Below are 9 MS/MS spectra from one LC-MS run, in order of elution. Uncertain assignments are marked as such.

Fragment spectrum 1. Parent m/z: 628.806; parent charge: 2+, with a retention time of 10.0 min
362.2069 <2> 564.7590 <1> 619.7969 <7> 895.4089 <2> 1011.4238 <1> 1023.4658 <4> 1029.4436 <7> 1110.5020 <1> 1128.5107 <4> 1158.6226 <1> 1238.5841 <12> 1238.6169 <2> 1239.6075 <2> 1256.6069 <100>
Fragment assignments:
m/z 362.2069: y3 +QSK
m/z 1029.4436: y8
m/z 1128.5107: y9 +V
m/z 564.7590: y9++
m/z 895.4089: b7
m/z 1023.4658: b8 +Q
m/z 1110.5020: b9 +S
m/z 1011.4238: y8-H2O
m/z 619.7969: parent-H2O++
m/z 1256.6069: parent
Proposed peptide: KVSY[Phospho]SHIQSK (95%)
Bond coverage: 5 of 9; Source protein: Microtubule-associated protein 4 (MAP4, P27816); Taxon: Homo sapiens; Order not fixed by the main ion series: S3-I7

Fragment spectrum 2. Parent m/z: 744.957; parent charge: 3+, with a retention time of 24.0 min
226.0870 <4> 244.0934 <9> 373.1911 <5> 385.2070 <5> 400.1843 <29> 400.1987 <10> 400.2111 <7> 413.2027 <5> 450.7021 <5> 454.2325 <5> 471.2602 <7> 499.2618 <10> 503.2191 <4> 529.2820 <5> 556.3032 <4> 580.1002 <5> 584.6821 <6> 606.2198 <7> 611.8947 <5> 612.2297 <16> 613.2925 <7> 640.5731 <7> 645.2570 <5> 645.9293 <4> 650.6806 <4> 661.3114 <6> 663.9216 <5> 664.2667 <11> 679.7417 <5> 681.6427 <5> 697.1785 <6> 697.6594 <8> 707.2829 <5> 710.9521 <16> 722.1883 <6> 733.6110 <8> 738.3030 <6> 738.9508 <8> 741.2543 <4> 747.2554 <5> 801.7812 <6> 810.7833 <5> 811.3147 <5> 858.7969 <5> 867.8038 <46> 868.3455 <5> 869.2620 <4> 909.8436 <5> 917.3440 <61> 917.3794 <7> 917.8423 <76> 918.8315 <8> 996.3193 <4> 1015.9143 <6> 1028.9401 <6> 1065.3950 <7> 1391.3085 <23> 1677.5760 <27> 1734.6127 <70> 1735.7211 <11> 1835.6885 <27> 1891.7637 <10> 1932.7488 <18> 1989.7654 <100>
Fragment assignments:
m/z 810.7833: y11++
m/z 1677.5760: y12 +G
m/z 1734.6127: y13 +G
m/z 867.8038: y13++
m/z 917.3440: y14++ +V
m/z 1932.7488: y15 +V
m/z 1989.7654: y16 +G
m/z 244.0934: b2 +NE
m/z 400.1843: b4 +GV
m/z 613.2925: b7 +VGG
m/z 679.7417: y9-H2O++
m/z 801.7812: y11-H2O++
m/z 858.7969: y13-H2O++
m/z 738.9508: parent-H2O+++
m/z 385.2070: int. EGVV
m/z 917.8423: y14++ isotope
Proposed peptide: NEGVVGGEDY[Phospho]EEVDRY[Phospho]SR (85%); something unlisted (15%)
Bond coverage: 6 of 17; Source protein: E3 ubiquitin-protein ligase ZNF598 (ZNF598, Q86UK7); Taxon: Homo sapiens; Order not fixed by the main ion series: N1-E2, E8-R18

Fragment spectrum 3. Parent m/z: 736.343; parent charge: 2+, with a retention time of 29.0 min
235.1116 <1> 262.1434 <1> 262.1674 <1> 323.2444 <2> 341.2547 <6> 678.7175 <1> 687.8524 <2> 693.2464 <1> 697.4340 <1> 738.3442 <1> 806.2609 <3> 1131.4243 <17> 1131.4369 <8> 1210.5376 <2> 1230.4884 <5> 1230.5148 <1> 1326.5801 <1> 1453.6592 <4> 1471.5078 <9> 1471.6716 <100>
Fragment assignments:
m/z 806.2609: y6
m/z 1131.4243: y9 +PLD
m/z 1230.4884: y10 +V
m/z 341.2547: b3 +KLV
m/z 1210.5376: b10
m/z 323.2444: b3-H2O
m/z 1471.6716: parent
Proposed peptide: KLVPLDY[Phospho]GEDDK (90%)
Bond coverage: 4 of 11; Source protein: RNA-binding protein 25 (RBM25, P49756); Taxon: Homo sapiens; Order not fixed by the main ion series: K1-L2, P4-D6, Y7-D10, D11-K12

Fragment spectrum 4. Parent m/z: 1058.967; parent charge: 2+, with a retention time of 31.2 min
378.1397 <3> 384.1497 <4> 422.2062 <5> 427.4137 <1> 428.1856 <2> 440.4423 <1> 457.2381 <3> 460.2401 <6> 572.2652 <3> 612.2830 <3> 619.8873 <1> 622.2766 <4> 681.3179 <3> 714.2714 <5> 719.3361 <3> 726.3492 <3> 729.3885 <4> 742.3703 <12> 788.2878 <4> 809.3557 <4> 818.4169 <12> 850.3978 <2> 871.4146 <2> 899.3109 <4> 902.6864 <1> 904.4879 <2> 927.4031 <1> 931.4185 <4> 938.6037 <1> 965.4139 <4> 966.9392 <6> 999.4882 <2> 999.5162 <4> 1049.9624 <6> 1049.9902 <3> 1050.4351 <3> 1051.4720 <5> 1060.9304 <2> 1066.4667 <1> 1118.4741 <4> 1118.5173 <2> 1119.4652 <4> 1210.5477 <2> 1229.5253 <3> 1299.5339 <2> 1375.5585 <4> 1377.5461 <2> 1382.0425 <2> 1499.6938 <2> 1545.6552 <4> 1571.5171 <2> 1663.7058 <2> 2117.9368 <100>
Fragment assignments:
m/z 460.2401: y4
m/z 719.3361: y6 +VC[Carbamidomethyl]
m/z 818.4169: y7 +V
m/z 1118.4741: y9 +GY[Phospho]
m/z 1375.5585: y11 +EQ
m/z 1545.6552: y13 +GL
m/z 457.2381: b5
m/z 572.2652: b6 +D
m/z 742.3703: b8 +GL
m/z 871.4146: b9 +E
m/z 999.4882: b10 +Q
m/z 1299.5339: b12 +GY[Phospho]
m/z 1049.9624: parent-H2O++
m/z 1050.4351: parent-NH3++
Proposed peptide: ANATVDGLEQGY[Phospho]VVC[Carbamidomethyl]PSEK (90%)
Bond coverage: 8 of 18; Source protein: ATP-dependent RNA helicase DDX18 (DDX18, Q9NVP1); Taxon: Homo sapiens; Order not fixed by the main ion series: A1-V5, G7-L8, G11-Y12, V14-C15, P16-K19

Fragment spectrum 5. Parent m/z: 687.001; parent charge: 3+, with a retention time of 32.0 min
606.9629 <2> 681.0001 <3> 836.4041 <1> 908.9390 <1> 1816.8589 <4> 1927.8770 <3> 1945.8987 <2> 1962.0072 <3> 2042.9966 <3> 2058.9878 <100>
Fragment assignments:
m/z 1816.8589: y14
m/z 908.9390: y14++
m/z 1945.8987: y15 +E
m/z 1927.8770: y15-H2O
m/z 681.0001: parent-H2O+++
m/z 2058.9878: parent
Proposed peptide: IEESIDRVY[Phospho]SLDDIRR (45%); IEESIDRVYS[Phospho]LDDIRR (5%); IEES[Phospho]IDRVYSLDDIRR (5%); something unlisted (45%)

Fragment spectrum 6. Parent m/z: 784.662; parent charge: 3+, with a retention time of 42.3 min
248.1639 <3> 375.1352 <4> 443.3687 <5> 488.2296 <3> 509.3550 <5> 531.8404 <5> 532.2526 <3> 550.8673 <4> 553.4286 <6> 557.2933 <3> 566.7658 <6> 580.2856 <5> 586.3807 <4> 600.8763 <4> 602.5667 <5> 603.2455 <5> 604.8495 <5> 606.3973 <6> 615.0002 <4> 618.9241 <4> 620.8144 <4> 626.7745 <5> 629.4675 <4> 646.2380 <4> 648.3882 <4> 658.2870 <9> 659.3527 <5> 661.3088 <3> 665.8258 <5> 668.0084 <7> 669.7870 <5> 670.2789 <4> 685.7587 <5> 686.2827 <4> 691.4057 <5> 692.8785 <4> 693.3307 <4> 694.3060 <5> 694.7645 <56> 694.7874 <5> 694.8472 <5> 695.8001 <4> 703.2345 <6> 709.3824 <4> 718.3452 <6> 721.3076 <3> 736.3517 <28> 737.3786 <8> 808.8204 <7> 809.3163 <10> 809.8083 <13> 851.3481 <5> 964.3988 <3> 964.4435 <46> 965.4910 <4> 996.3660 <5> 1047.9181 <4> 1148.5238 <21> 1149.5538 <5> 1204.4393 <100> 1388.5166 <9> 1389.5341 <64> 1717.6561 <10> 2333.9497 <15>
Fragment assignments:
m/z 248.1639: y2 +TK
m/z 1204.4393: y8
m/z 646.2380: y9++ +S
m/z 1388.5166: y10 +P
m/z 694.7645: y10++
m/z 808.8204: y12++ +PM
m/z 1717.6561: y13 +T
m/z 1047.9181: y16++ +ETF
m/z 488.2296: b4
m/z 736.3517: b6 +FT
m/z 964.4435: b8 +PM
m/z 1148.5238: b10 +PS
m/z 996.3660: b15++
m/z 685.7587: y10-H2O++
m/z 718.3452: b6-H2O
m/z 809.3163: y12++ isotope
Proposed peptide: KEETFTPMPSPY[Phospho]Y[Phospho]MELTK (99%)
Bond coverage: 9 of 17; Source protein: DNA replication complex GINS protein PSF2 (GINS2, Q9Y248); Taxon: Homo sapiens; Order not fixed by the main ion series: K1-E2, E3-T4, P7-M8, P11-E15, T17-K18

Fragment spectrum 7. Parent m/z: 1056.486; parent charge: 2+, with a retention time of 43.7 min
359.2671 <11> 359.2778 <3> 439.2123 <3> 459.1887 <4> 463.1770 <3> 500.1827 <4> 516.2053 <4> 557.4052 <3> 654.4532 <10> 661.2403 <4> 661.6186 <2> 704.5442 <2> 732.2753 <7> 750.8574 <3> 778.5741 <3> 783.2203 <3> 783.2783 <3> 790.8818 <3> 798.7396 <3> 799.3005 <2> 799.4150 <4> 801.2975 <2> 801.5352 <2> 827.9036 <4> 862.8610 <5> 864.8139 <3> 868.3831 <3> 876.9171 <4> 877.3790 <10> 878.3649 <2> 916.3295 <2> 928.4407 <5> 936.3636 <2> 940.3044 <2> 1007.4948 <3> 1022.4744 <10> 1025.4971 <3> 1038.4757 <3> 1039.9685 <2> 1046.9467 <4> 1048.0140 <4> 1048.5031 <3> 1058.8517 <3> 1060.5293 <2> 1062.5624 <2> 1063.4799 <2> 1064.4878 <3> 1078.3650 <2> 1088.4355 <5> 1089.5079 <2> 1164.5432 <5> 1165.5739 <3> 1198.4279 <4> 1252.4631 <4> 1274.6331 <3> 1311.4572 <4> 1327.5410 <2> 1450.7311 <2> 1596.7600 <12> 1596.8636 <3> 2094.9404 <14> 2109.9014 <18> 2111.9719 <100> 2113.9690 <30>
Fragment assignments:
m/z 359.2671: y3 +IVK
m/z 557.4052: y5 +VV
m/z 654.4532: y6 +P
m/z 801.5352: y7 +F
m/z 1596.7600: y13
m/z 459.1887: b4
m/z 516.2053: b5 +G
m/z 1311.4572: b11
m/z 936.3636: b9-NH3
m/z 1007.4948: parent-H3PO4++
m/z 2111.9719: parent
Proposed peptide: QENSGPPENY[Phospho]DFPVVIVK (90%)
Bond coverage: 6 of 17; Source protein: Transcription intermediary factor 1-alpha (TRIM24, O15164); Taxon: Homo sapiens; Order not fixed by the main ion series: Q1-S4, P6-D11, I16-K18

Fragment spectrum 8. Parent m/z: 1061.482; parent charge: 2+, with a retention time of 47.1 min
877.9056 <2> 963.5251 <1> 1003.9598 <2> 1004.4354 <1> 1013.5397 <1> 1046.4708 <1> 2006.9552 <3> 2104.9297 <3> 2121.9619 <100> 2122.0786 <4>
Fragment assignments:
m/z 2006.9552: y16
m/z 1003.9598: y16++
m/z 2121.9619: parent
Proposed peptide: DLKPENLLY[Phospho]YSLDEDSK (25%); DLKPENLLYY[Phospho]SLDEDSK (15%); DLKPENLLYYSLDEDS[Phospho]K (10%); DLKPENLLYYS[Phospho]LDEDSK (10%); something unlisted (40%)

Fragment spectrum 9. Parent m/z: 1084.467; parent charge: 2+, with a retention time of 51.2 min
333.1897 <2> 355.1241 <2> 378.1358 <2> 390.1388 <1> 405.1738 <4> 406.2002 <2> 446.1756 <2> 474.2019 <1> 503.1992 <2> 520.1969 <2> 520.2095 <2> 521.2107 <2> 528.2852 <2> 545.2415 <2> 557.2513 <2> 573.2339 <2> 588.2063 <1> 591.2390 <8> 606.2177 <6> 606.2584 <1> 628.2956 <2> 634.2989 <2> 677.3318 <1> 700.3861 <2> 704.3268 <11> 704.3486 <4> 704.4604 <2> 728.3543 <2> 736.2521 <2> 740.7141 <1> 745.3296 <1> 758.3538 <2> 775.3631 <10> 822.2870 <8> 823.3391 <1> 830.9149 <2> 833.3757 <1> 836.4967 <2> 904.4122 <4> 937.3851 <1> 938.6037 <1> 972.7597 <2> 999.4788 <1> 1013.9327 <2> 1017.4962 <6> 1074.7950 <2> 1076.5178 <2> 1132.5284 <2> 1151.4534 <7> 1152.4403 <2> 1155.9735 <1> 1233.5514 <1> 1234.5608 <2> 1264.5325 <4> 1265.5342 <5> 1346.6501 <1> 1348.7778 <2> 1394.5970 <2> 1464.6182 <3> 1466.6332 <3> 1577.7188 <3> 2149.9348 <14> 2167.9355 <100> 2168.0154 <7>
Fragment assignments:
m/z 390.1388: y2 +Y[Phospho]K
m/z 606.2177: y4 +ES
m/z 822.2870: y6 +SE
m/z 1151.4534: y9 +DTL
m/z 1264.5325: y10 +L
m/z 1464.6182: y12 +AE
m/z 1577.7188: y13 +I
m/z 405.1738: b4
m/z 520.2095: b5 +D
m/z 591.2390: b6 +A
m/z 704.3268: b7 +I
m/z 775.3631: b8 +A
m/z 904.4122: b9 +E
m/z 1017.4962: b10 +L
m/z 1132.5284: b11 +D
m/z 1233.5514: b12 +T
m/z 1346.6501: b13 +L
m/z 588.2063: y4-H2O
m/z 573.2339: b6-H2O
m/z 999.4788: b10-H2O
m/z 2167.9355: parent
m/z 1234.5608: b12 isotope
m/z 1265.5342: y10 isotope
Proposed peptide: AAFDDAIAELDTLSEESY[Phospho]K (99%)
Bond coverage: 12 of 18; Source protein: 14-3-3 protein epsilon (YWHAE, P62258); Taxon: Homo sapiens; Order not fixed by the main ion series: A1-D4, S14-E15, E16-S17, Y18-K19

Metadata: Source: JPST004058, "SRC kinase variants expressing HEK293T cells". This sample is of Homo sapiens origin. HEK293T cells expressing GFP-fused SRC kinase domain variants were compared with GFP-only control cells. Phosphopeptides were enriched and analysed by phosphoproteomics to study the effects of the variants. Experimental condition: strain: HEK293T; material: cell lysate; extract: TiO2 phosphopeptide enrichment. Cleaved with trypsin.